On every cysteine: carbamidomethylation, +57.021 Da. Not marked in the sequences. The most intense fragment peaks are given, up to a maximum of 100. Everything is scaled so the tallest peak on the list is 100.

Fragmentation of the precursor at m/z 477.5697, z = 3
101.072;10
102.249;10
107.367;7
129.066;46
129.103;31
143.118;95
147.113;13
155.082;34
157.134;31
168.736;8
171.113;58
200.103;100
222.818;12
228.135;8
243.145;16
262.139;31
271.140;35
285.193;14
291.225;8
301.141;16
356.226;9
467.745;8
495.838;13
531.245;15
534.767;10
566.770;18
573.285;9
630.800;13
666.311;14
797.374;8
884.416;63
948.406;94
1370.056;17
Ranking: {"VAGAAISSHM[Oxidation]DIDK": "99%"}
Formula: C59H99N17O22S; Calculated monoisotopic mass: 1429.6871 Da; Mass error: +0.1 ppm; Cleavages seen: 8 of 13; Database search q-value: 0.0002; Order not shown by the fragments: S7-I12
Matched peaks: 147.113 [y1], 262.139 [y2], 948.406 [y8], 531.245 [y9++], 566.770 [y10++], 630.800 [y12++], 666.311 [y13++], 171.113 [b2], 228.135 [b3], 129.103 [y1-H2O], 573.285 [y5-CH4SO], 884.416 [y8-CH4SO], 534.767 [y10-CH4SO++], 143.118 [a2], 101.072 [internal AG-CO], 129.066 [internal AG], 200.103 [internal AGA], 271.140 [internal AGAA]

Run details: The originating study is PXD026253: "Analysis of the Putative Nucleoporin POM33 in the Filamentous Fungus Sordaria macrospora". The sample analysed here came from Sordaria macrospora. The sample: material: mycelium; medium: biomalt maize medium (BMM), liquid; time: 3 days growth; extract: anti-TagRFP-T pulldown, in-gel tryptic digest. The digestion used trypsin. Source instrument: Q Exactive HF. Fragment peaks have been charge-reduced to 1+ wherever their charge could be determined.